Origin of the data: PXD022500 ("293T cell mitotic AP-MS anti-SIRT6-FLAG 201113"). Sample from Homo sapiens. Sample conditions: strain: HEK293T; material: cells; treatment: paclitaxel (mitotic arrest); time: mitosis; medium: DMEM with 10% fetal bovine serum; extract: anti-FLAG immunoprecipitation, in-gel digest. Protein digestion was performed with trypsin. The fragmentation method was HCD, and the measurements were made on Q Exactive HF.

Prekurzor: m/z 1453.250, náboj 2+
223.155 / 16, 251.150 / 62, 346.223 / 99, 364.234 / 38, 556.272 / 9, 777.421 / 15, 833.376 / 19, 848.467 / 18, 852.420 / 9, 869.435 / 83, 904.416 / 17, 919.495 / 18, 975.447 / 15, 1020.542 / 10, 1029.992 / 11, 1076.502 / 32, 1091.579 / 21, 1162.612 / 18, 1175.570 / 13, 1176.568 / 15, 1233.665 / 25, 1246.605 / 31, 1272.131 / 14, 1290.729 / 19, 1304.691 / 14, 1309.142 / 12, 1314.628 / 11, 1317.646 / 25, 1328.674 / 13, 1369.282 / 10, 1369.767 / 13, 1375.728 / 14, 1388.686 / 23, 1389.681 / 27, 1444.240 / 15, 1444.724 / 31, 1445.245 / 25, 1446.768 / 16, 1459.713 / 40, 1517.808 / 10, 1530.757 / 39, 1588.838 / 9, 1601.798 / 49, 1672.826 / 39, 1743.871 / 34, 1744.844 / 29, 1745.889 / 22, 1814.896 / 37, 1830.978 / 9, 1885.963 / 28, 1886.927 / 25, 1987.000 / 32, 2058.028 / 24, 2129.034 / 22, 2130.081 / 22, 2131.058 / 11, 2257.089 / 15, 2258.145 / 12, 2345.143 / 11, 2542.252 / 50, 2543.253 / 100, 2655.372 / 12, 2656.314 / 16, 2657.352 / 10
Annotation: 833.376 = y7, 904.416 = y8 +A, 975.447 = y9 +A, 1076.502 = y10 +T, 1175.570 = y11 +V, 1246.605 = y12 +A, 1317.646 = y13 +A, 1388.686 = y14 +A, 1459.713 = y15 +A, 1530.757 = y16 +A, 1601.798 = y17 +A, 1672.826 = y18 +A, 1743.871 = y19 +A, 1814.896 = y20 +A, 1885.963 = y21 +A, 1987.000 = y22 +T, 2058.028 = y23 +A, 2129.034 = y24 +A, 2257.089 = y26 +GA, 2542.252 = y29 +PTS, 2655.372 = y30 +L, 251.150 = b2 +HL, 364.234 = b3 +L, 777.421 = b8, 848.467 = b9 +A, 919.495 = b10 +A, 1020.542 = b11 +T, 1091.579 = b12 +A, 1162.612 = b13 +A, 1233.665 = b14 +A, 1304.691 = b15 +A, 1375.728 = b16 +A, 1446.768 = b17 +A, 1517.808 = b18 +A, 1588.838 = b19 +A, 346.223 = b3-H2O, 2656.314 = b30-H2O, 1328.674 = b30-H2O 2+, 223.155 = a2, 1444.240 = precursor-H2O 2+, 1444.724 = precursor-NH3 2+, 1176.568 = y11 M+1, 1389.681 = y14 M+1, 2543.253 = y29 M+1
Peptide matches:
* HLLPTSGAAATAAAAAAAAAAVTAASTSYYGR (firm, 99%)
Modifications: none
Molecular formula: C126H201N37O42
Monoisotopic mass: 2904.4730 Da
Bond coverage: 21 of 31
Source protein: RNA-binding protein 4 (RBM4, Q9BWF3)
Species: Homo sapiens
Neutral mass: 2904.485 Da